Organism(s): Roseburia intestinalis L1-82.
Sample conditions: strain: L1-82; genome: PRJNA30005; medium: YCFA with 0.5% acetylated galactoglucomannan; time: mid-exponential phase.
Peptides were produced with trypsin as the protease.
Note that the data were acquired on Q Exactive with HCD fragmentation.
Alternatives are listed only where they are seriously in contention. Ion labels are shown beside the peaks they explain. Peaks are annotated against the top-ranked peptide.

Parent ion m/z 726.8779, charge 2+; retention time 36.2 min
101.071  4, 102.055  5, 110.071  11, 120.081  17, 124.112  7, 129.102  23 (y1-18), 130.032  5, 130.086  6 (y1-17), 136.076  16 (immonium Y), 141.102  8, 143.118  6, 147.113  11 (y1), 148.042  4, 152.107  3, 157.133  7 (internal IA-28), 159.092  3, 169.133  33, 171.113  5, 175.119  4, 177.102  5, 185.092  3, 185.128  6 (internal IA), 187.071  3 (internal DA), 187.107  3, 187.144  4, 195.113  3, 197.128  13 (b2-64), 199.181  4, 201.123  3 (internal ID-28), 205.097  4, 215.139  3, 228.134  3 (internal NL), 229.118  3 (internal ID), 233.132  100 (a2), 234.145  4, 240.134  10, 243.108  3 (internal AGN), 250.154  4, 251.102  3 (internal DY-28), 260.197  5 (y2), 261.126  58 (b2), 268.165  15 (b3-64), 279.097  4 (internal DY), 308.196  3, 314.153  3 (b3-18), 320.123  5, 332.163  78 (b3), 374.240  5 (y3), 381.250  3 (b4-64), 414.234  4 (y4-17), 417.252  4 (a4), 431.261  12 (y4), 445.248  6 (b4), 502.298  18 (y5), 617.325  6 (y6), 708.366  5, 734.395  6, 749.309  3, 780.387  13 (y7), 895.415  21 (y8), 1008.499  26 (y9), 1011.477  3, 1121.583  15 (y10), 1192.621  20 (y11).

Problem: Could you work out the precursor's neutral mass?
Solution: Neutral mass: 1451.741 Da; formula: (m/z − 1.00728) × 2.

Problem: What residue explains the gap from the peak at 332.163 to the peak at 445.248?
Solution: Observed difference: 113.085. Matching residue: leucine or isoleucine (L/I). Residue mass: 113.084.

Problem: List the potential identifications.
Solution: M(+15.99)IAIIDYDAGNLK (confidence 99%)

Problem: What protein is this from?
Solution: Imidazole glycerol phosphate synthase subunit HisH (hisH1, A0A173RH69), residues 1 to 13 (other genes whose proteins hold it: 1).

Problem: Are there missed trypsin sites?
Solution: No site was missed.

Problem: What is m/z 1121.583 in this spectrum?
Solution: At m/z 1121.583: y10, corresponding to the last 10 residues (IIDYDAGNLK), charge 1+.